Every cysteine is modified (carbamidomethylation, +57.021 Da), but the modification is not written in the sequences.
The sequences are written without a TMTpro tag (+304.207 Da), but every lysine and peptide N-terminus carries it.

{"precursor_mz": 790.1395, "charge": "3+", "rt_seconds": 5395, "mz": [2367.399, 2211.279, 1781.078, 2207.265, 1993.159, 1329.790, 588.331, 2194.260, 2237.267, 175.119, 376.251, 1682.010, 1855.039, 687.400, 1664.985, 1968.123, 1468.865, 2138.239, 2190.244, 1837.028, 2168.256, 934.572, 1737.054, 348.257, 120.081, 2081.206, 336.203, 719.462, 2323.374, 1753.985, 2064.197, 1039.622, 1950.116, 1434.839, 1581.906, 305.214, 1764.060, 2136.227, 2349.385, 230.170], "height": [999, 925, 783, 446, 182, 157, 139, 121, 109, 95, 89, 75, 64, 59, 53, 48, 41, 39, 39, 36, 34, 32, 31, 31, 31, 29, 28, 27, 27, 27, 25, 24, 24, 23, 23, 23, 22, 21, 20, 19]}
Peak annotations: 1781.08 = y16 | 1993.16 = y18 | 1329.79 = y12 | 588.33 = b3 | 175.12 = y1 | 376.25 = b1 | 1682.01 = y15 | 1855.04 = b15 | 687.40 = b4 | 1664.99 = y15-NH3 | 1968.12 = b16 | 1468.87 = y13-NH3 | 1837.03 = b15-H2O | 934.57 = y8 | 348.26 = a1 | 120.08 = imm. F | 2081.21 = b17 | 1753.99 = b14 | 2064.20 = b17-NH3 | 1039.62 = b7 | 1950.12 = b16-H2O | 1434.84 = b11 | 1581.91 = b12 | 305.21 = cleaved tag | 1764.06 = y16-NH3
Putative peptide: APDVPVRPGQLFTATLLLR
How sure: very strong, 99%
Next best: n/a
Chemical formula: C103[13C]7H183N27[15N]2O28 | Calculated mass: 2367.3963 Da | Precursor error: +0.2 ppm | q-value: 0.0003 | Residues whose order the peaks leave open: P2-D3, P5-R7, P8-L11, T13-A14

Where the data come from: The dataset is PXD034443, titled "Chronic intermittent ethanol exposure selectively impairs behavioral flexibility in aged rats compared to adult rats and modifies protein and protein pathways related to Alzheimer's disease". The sample analysed here came from Rattus norvegicus. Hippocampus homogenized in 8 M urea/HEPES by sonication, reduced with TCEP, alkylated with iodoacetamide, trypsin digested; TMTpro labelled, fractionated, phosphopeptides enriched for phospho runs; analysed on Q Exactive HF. Recorded for this sample: material: hippocampus; time: young adult (8 weeks old at start); tmt mix: ethanol gavage and water gavage rats; fraction: 19. Digested with trypsin. Recorded on Q Exactive HF.